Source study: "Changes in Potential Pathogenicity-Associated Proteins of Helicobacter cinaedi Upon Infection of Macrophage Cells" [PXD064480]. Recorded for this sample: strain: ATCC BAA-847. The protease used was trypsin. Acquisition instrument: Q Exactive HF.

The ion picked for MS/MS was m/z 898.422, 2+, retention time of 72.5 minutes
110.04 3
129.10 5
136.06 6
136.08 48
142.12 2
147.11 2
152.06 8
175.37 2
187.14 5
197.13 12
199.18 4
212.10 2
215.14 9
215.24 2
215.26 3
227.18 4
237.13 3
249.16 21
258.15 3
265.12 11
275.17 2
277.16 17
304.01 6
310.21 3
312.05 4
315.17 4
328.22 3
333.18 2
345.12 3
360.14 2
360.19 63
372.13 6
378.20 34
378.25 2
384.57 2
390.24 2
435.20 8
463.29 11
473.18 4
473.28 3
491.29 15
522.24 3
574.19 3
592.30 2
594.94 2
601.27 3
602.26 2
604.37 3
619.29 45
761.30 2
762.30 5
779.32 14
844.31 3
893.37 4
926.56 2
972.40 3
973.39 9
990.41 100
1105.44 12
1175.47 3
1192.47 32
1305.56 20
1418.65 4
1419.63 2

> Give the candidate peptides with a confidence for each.
ITYIISDPNC[+57.0215]PSC[+57.0215]QK
Conf.: 99%

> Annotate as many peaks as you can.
{"129.10": "y1-18", "136.08": "imm Y", "147.11": "y1", "187.14": "a2", "197.13": "b2-18", "199.18": "internal II-28", "212.10": "internal PN", "215.14": "b2", "227.18": "internal II", "249.16": "internal YI-28", "258.15": "y2-17", "265.12": "internal TY", "275.17": "y2", "277.16": "internal YI", "345.12": "internal C[+57.0215]PS", "360.19": "b3-18", "372.13": "internal PNC[+57.0215]", "378.20": "b3", "390.24": "internal YII", "435.20": "y3", "463.29": "a4", "473.18": "internal PSC[+57.0215]Q", "473.28": "b4-18", "491.29": "b4", "522.24": "y4", "601.27": "y5-18", "602.26": "y5-17", "604.37": "b5", "619.29": "y5", "761.30": "y6-18", "762.30": "y6-17", "779.32": "y6", "893.37": "y7", "972.40": "y8-18", "973.39": "y8-17", "990.41": "y8", "1105.44": "y9", "1192.47": "y10", "1305.56": "y11", "1418.65": "y12"}

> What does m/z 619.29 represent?
The annotation at m/z 619.29 is y5, which stands for the last 5 residues (PSCQK), charge 1+.

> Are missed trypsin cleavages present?
No missed sites.

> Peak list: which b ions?
b2, b3, b4 and b5.

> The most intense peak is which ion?
At m/z 990.41: y8, corresponding to the last 8 residues (PNCPSCQK), charge 1+.